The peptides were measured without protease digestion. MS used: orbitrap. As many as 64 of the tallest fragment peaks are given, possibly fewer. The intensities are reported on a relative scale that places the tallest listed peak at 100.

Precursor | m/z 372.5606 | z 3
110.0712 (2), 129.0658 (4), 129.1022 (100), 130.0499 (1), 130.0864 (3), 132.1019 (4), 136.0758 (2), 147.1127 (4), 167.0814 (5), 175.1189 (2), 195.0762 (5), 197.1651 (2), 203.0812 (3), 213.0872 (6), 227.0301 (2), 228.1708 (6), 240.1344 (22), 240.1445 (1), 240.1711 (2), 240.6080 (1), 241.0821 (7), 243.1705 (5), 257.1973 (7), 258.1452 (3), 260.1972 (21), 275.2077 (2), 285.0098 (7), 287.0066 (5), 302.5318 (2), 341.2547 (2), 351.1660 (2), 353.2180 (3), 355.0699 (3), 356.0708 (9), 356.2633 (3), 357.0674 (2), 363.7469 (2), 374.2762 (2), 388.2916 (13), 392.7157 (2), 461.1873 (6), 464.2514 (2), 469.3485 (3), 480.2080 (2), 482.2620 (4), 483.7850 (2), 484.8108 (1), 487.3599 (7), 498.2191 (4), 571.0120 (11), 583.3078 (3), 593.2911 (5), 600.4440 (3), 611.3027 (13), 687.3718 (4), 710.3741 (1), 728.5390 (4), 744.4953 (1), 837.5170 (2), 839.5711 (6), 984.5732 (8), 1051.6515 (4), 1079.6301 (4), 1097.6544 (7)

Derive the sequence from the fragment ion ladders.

For precursor m/z 372.5606 and charge 3+: neutral mass 1114.660 Da.

y ions, from the C-terminus, starting at water plus a proton (19.018):
y1 132.1019: +113.0841 = L/I
y2 260.1972: +128.0953 = K
y3 388.2916: +128.0944 = K
y4 487.3599: +99.0683 = V
y5 600.4440: +113.0841 = L/I
y6 728.5390: +128.0950 = K
From the last y ion up to MH+: 387.13 = a stretch that the mass alone does not identify

From these steps alone: (387.13 Da)KLVKKL. Read L as L or I.

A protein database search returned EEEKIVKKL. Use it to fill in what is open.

EEE accounts for the 387.13 gap (calc. 387.128).
Total: 1114.660 Da calculated, 1114.660 Da from the precursor.

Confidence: 99%
Annotated peaks:
260.1972 → y2
611.3027 → b5-H2O
388.2916 → y3
984.5732 → b8
487.3599 → y4
241.0821 → b2-H2O
839.5711 → y7-H2O
243.1705 → y2-NH3
132.1019 → y1
498.2191 → b4-H2O
728.5390 → y6
600.4440 → y5
469.3485 → y4-H2O
356.2633 → y6-NH3^2
483.7850 → b8-H2O^2
341.2547 → internal KIV
710.3741 → b6-H2O
484.8108 → y8-H2O^2